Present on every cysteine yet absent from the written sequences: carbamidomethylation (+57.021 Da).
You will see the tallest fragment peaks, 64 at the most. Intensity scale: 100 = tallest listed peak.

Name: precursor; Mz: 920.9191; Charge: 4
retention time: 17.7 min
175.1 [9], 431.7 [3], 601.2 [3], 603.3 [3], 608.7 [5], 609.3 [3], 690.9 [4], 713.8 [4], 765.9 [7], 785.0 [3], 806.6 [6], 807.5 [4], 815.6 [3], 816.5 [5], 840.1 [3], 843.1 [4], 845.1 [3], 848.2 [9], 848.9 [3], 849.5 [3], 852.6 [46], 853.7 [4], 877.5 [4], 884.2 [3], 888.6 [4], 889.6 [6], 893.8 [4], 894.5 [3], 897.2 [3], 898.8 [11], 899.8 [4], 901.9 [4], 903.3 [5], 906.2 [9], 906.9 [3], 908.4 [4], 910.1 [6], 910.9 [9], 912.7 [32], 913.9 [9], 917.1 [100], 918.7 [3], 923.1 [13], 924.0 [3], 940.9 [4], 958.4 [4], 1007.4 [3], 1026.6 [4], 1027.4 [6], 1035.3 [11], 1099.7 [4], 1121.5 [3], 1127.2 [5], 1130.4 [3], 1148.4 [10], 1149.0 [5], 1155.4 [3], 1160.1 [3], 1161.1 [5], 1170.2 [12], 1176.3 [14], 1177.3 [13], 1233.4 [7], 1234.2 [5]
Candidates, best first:
  CDNCRRPGAELGPEGSTGHSYNQYSQRYHQR (90%)
Elemental formula: C150H226N54O52S2 | Monoisotopic mass: 3679.6142 Da | Precursor mass error: +9.0 ppm | Intensity explained: 17% | Backbone bonds with an ion: 7 of 30 | Observed mass: 3679.647 Da
Ion assignments:
- 175.1: y1
- 603.3: y4
- 912.7: y14(2+)
- 1035.3: y17(2+)
- 1099.7: y18(2+)
- 1148.4: y19(2+)
- 1176.3: y20(2+)

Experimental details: Sample: Sus scrofa domesticus. Recorded for this sample: strain: Duroc; material: seminal plasma extracellular vesicles; method: nano-LC C18, Orbitrap Fusion Lumos, positive mode, data-dependent acquisition. The protease here was trypsin. Fragmentation technique: HCD. Expect fragment mass errors of up to 0.5 m/z.